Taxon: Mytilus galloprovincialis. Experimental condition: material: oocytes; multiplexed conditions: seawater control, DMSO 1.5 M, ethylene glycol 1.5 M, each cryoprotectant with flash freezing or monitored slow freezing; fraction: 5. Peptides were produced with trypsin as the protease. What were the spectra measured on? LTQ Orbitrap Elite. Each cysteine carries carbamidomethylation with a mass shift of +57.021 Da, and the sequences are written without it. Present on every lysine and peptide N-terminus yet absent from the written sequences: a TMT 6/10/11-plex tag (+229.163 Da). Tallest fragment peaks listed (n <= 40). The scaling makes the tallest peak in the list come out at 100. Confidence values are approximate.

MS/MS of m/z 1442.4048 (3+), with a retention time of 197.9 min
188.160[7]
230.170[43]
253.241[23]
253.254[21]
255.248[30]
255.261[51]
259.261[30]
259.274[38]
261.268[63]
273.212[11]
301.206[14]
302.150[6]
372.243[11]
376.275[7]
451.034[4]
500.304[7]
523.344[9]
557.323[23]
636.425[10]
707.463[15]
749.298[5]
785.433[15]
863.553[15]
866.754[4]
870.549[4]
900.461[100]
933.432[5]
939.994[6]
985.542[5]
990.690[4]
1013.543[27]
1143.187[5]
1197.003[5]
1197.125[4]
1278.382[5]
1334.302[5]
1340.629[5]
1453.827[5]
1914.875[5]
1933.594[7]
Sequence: AAQGIDDIPFGITSNTDIFKEYEM[+15.9949]ESDGVALFK
Match probability: 90%
Modifications: oxidation on M24
Chemical formula: C186[13C]12H305N40[15N]3O62S
Theoretical neutral mass: 4324.2070 Da
Precursor mass error: -3.3 ppm
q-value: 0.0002
Order not shown by the fragments: I5-D6, P9-D27, G28-V29
Peak assignments: y1 +K at 376.275 | y2 +F at 523.344 | y3 +L at 636.425 | y4 +A at 707.463 | y6 +GV at 863.553 | b1 +A at 301.206 | b2 +A at 372.243 | b3 +Q at 500.304 | b4 +G at 557.323 | b6 +ID at 785.433 | b7 +D at 900.461 | b8 +I at 1013.543 | a1 at 273.212 | a8 at 985.542 | int. PFG at 302.150 | cleaved tag at 230.170